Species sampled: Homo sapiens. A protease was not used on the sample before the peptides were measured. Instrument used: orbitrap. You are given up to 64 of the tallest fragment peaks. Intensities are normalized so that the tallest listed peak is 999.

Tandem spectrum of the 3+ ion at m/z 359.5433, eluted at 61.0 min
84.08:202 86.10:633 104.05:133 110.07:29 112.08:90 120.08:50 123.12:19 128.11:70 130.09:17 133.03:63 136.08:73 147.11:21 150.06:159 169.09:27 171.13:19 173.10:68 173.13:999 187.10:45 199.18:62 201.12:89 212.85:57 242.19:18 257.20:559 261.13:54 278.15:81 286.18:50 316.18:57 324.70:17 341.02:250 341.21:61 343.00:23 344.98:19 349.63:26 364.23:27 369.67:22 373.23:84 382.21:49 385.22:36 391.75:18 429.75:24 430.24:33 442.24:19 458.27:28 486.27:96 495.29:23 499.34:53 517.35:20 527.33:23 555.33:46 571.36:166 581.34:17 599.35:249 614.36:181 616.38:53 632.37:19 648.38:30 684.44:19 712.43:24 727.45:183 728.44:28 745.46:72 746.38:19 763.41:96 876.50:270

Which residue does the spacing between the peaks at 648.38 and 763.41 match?
The two peaks differ by 115.03; this matches aspartate (D), residue mass 115.03.

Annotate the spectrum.
- 84.08: K-NH3 immonium
- 86.10: L/I immonium
- 104.05: M immonium
- 150.06: y1
- 173.13: a2
- 201.12: b2
- 261.13: y2-NH3
- 278.15: y2
- 324.70: y5++
- 382.21: y6++
- 385.22: IDR internal
- 429.75: y7-H2O++
- 430.24: y7-NH3++
- 486.27: IDRT internal
- 495.29: y8++
- 499.34: RTIK internal
- 648.38: y5
- 746.38: y6-NH3
- 763.41: y6
- 876.50: y7

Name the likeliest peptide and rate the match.
SLIDRTIKM [99%]

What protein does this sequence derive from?
Transmembrane protein 209 (TMEM209, Q96SK2), residues 11 to 19.